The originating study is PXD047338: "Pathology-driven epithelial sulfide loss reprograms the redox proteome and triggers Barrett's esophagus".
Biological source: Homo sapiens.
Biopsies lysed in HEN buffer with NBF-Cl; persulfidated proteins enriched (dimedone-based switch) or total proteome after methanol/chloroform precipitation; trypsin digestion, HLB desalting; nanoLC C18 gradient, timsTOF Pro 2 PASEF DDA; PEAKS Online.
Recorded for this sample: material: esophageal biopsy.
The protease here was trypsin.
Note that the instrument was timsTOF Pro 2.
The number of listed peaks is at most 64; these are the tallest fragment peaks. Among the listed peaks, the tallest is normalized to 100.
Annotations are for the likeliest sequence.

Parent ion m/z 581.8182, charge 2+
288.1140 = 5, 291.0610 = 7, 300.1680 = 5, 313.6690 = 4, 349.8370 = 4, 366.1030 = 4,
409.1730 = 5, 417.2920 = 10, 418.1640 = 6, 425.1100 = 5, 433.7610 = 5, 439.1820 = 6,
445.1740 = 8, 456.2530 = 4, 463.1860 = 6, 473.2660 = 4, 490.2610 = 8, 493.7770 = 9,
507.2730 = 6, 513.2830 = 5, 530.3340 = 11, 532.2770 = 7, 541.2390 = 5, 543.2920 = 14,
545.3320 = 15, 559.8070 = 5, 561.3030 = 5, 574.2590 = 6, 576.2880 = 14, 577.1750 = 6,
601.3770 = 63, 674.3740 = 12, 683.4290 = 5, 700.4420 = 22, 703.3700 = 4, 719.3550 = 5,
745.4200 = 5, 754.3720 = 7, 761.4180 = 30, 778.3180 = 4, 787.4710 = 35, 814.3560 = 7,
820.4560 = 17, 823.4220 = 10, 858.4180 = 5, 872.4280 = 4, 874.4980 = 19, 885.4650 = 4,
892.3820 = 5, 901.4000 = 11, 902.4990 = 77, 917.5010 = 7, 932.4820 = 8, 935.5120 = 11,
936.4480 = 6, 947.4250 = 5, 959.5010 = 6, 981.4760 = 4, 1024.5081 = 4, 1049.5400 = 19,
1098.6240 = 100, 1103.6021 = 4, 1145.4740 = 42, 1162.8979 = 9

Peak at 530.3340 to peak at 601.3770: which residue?
Gap 71.0430: alanine (A), residue mass 71.0371.

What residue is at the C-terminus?
The residue is arginine (R).

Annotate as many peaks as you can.
530.3340 = y(5), 601.3770 = y(6) +A, 700.4420 = y(7) +V, 787.4710 = y(8) +S, 902.4990 = y(9) +D, 1049.5400 = y(10) +M[Oxidation], 463.1860 = b(4), 683.4290 = y(7)-NH3, 885.4650 = y(9)-NH3, 445.1740 = b(4)-H2O

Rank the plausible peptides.
LM[Oxidation]DSVALKGGR - 99%

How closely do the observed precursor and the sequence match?
From the calculated m/z, 581.8161, an error of +3.7 ppm follows.